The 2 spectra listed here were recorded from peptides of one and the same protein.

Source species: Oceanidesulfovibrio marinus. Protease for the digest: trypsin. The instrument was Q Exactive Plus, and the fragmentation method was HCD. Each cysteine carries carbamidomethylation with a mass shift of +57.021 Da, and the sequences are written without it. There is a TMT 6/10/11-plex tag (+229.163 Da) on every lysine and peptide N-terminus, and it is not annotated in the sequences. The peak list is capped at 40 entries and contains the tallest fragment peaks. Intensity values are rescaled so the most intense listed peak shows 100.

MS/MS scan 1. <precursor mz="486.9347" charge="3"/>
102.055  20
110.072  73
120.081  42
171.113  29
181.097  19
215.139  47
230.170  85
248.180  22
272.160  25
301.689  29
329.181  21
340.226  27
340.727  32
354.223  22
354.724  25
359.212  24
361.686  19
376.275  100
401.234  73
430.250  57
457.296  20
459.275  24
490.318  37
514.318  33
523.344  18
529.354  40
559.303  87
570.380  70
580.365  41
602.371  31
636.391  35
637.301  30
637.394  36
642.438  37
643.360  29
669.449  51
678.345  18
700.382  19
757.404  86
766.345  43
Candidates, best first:
1. EYDELGFK - 99%
Identified fragments: 376.275 -> y1, 523.344 -> y2, 580.365 -> y3, 359.212 -> b1, 637.301 -> b3, 766.345 -> b4, 102.055 -> E immonium, 120.081 -> F immonium, 230.170 -> whole tag

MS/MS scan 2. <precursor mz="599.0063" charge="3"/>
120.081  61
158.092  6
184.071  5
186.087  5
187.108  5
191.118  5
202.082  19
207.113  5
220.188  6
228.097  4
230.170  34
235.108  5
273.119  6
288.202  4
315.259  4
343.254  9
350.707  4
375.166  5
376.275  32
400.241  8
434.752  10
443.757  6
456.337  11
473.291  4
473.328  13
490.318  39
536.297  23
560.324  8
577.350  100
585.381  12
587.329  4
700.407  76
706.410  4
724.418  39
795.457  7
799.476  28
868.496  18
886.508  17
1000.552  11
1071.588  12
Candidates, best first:
1. LIEDVSNAFSNK - 99%
Identified fragments: 376.275 -> y1, 490.318 -> y2, 577.350 -> y3, 724.418 -> y4, 795.457 -> y5, 343.254 -> b1, 456.337 -> b2, 585.381 -> b3, 700.407 -> b4, 799.476 -> b5, 886.508 -> b6, 1000.552 -> b7, 1071.588 -> b8, 473.291 -> y2-NH3, 560.324 -> y3-NH3, 706.410 -> y4-H2O, 868.496 -> b6-H2O, 315.259 -> a1, 158.092 -> int(NA-CO), 184.071 -> int(SN-H2O), 186.087 -> int(NA), 187.108 -> int(VS), 202.082 -> int(SN), 207.113 -> int(FS-CO), 235.108 -> int(FS), 273.119 -> int(SNA), 120.081 -> F immonium, 230.170 -> whole tag

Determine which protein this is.
Deoxyguanosinetriphosphate triphosphohydrolase (E8L03_12505, A0ABX6NGE6).

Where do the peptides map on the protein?
LIEDVSNAFSNK (318-329), EYDELGFK (401-408).

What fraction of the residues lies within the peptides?
The peptides cover 20 of the 463 residues, i.e. 4%.